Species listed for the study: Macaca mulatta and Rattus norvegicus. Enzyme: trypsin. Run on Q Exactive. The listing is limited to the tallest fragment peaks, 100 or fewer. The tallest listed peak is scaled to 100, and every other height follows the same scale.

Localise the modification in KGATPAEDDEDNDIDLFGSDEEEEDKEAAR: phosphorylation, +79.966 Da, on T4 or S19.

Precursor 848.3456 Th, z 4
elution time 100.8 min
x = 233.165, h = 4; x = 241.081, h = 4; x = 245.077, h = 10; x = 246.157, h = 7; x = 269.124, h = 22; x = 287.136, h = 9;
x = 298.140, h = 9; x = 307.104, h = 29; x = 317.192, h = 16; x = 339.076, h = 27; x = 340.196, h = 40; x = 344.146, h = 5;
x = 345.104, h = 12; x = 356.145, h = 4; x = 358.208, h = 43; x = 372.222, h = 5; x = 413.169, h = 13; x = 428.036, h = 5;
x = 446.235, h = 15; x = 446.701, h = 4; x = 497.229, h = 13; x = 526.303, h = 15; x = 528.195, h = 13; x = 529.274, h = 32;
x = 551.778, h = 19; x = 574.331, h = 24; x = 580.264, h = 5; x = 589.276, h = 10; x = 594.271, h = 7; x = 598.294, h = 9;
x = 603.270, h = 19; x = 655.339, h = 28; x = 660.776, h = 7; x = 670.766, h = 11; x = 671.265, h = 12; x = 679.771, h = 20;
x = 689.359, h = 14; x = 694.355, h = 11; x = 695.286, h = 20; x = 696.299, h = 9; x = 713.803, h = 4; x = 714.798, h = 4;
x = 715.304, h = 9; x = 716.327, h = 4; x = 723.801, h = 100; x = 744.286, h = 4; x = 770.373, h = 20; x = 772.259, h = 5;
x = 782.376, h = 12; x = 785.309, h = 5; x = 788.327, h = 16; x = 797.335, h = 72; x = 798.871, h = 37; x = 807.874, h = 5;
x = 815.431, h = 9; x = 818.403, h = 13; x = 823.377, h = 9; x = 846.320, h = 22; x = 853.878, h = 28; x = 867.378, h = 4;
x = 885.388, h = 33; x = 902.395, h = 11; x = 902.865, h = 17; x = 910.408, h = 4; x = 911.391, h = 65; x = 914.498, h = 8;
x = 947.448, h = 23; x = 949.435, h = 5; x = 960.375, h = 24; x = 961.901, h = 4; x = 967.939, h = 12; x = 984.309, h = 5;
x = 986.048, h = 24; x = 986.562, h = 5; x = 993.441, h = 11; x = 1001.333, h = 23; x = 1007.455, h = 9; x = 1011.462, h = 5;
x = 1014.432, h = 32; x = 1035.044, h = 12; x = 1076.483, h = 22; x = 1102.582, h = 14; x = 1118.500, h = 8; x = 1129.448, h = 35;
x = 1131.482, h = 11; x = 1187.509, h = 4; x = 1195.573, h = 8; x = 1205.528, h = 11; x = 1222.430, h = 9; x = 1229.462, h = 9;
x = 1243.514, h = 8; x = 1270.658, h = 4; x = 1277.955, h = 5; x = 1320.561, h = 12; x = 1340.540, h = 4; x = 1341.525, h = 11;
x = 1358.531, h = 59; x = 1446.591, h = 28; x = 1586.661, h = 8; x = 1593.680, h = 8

Answer: S19 (KGATPAEDDEDNDIDLFGS(+79.97)DEEEEDKEAAR). Take b4 at 358.208, b11 at 1129.448 and b13 at 1358.531: this evidence fits S19 and not T4.

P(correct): 0.99
Peak assignments: 245.077: internal ED; 246.157: y2; 298.140: internal PAE; 317.192: y3; 340.196: b4-H2O; 344.146: internal DID; 345.104: internal DND; 358.208: b4; 413.169: internal PAED; 446.235: y4; 526.303: b6; 528.195: internal PAEDD; 574.331: y5; 594.271: y10-H2O(2+); 603.270: y10(2+); 655.339: b7; 660.776: y11(2+); 670.766: b13-H2O(2+); 671.265: b13-NH3(2+); 679.771: b13(2+); 689.359: y6; 695.286: y12-H3PO4(2+); 723.801: y13-H3PO4(2+); 744.286: y12(2+); 770.373: b8; 785.309: b15-NH3(2+); 797.335: y14-H3PO4(2+); 818.403: y7; 846.320: y14(2+); 853.878: y15-H3PO4(2+); 867.378: b9-H2O; 885.388: b9; 902.865: y15(2+); 911.391: y16-H3PO4(2+); 947.448: y8; 960.375: y16(2+); 967.939: y17-H3PO4(2+); 1014.432: b10; 1076.483: y9; 1129.448: b11; 1187.509: y10-H2O; 1205.528: y10; 1243.514: b12; 1320.561: y11; 1340.540: b13-H2O; 1341.525: b13-NH3; 1358.531: b13; 1446.591: y13-H3PO4; 1586.661: b15; 1593.680: y14-H3PO4